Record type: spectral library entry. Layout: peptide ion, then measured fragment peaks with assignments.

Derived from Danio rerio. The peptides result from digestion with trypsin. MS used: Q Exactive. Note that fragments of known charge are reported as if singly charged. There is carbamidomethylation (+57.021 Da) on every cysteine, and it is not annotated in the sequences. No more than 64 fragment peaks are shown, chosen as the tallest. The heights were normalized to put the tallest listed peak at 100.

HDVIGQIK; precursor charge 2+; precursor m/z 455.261
101.071	11	Q immonium
110.072	100	H immonium
112.087	5	?
120.081	26	?
124.112	5	?
126.091	9	?
127.086	5	?
129.066	5	?
129.102	51	y1-H2O
130.086	34	y1-NH3
136.076	23	?
141.102	11	?
143.118	7	?
147.113	47	y1
152.071	8	?
152.107	5	?
157.097	10	?
157.133	6	?
158.091	5	?
159.077	5	?
169.133	34	?
173.129	16	?
175.119	22	?
181.108	5	?
185.165	7	?
186.087	6	?
187.107	5	?
187.144	35	?
189.086	5	?
197.129	8	?
201.124	5	?
213.033	34	?
215.139	10	?
227.175	5	?
233.132	58	?
248.160	9	?
253.093	45	b2
260.196	15	y2
261.125	5	?
272.171	9	?
294.181	4	?
299.171	10	int IGQ
301.112	5	?
334.149	8	b3-H2O
343.209	8	?
352.160	17	b3
425.696	9	?
445.275	7	y4
465.243	9	b4
482.258	20	?
510.291	6	?
522.265	14	b5
539.290	11	?
558.361	8	y5
570.333	6	?
584.260	4	?
590.300	6	?
650.322	27	b6
657.425	9	y6
711.363	5	?
753.389	7	?
772.454	19	y7
810.398	33	?
909.521	53	?
Confidence: high, 99%